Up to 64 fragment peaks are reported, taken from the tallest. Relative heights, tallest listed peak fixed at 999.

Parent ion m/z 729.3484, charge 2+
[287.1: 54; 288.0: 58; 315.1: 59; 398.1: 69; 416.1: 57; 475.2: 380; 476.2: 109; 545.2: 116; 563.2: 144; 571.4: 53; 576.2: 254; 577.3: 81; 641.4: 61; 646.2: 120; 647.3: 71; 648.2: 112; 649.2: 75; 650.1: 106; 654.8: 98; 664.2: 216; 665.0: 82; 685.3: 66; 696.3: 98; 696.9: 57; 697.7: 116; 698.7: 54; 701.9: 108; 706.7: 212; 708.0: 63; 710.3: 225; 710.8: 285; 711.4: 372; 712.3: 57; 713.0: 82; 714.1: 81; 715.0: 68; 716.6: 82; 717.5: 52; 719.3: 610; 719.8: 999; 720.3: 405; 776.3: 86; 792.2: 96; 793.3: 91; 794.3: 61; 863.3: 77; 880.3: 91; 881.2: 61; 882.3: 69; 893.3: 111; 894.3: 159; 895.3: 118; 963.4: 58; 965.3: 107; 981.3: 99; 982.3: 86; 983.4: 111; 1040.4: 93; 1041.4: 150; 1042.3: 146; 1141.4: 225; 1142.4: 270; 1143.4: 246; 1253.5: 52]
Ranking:
- SLGASESSYTSVNR (90%)
PTMs: none
Chemical formula: C59H96N18O25
Matched intensity: 22%
Cleavages seen: 5 of 13
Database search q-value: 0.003
Observed mass: 1456.682 Da
Annotated peaks:
398.1	b5-H2O
416.1	b5
475.2	y4
476.2	y4 M+1
545.2	b6
576.2	y5
577.3	y5 M+1
719.3	b8
882.3	b9
965.3	b10-H2O
983.4	b10

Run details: Origin (species): Homo sapiens. Experimental condition: material: blood serum; extract: polymeric IgA1 fraction. For digestion, trypsin was used. Recorded on LTQ Orbitrap Velos. Fragment tolerance: 0.5 m/z.